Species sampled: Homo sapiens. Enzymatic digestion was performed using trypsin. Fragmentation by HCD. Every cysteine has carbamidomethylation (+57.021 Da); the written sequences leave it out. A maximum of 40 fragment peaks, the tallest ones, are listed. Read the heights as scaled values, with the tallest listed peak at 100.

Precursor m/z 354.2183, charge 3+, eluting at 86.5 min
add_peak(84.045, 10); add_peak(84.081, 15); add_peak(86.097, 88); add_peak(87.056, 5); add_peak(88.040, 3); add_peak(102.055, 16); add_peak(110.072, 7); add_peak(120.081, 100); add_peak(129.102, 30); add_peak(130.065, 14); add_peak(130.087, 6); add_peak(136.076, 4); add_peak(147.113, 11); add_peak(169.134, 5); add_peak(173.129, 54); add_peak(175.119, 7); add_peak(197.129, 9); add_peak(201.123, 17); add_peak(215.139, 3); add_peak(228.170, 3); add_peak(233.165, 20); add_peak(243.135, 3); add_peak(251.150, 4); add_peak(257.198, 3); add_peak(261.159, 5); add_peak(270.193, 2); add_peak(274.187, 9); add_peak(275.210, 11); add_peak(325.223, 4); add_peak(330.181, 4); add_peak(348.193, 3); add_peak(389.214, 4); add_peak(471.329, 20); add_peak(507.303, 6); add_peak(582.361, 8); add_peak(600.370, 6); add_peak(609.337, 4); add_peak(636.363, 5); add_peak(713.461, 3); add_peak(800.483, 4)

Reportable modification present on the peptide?
Nope.

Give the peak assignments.
147.113 -> y1, 275.210 -> y2, 471.329 -> y4, 600.370 -> y5, 713.461 -> y6, 800.483 -> y7, 261.159 -> b2, 348.193 -> b3, 129.102 -> y1-18, 130.087 -> y1-17, 257.198 -> y2-18, 582.361 -> y5-18, 330.181 -> b3-18, 233.165 -> a2, 169.134 -> PV-28 internal, 173.129 -> LS-28 internal, 197.129 -> PV internal, 201.123 -> LS internal, 215.139 -> LE-28 internal, 228.170 -> VK internal, 243.135 -> LE internal, 325.223 -> PVK internal, 84.045 -> immonium E-18, 84.081 -> immonium K-17, 86.097 -> immonium L/I, 102.055 -> immonium E, 120.081 -> immonium F

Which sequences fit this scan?
FLSLEPVKK (0.99)

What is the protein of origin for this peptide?
G1/S-specific cyclin-D1 (CCND1, P24385), residues 88 to 96.

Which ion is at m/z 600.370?
The ion y5 accounts for m/z 600.370: the last 5 residues (EPVKK), charge 1+.

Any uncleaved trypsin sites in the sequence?
Yes, 1; the enzyme did not cut after K8.

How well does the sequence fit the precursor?
The error is +0.2 ppm relative to the theoretical m/z of 354.2182.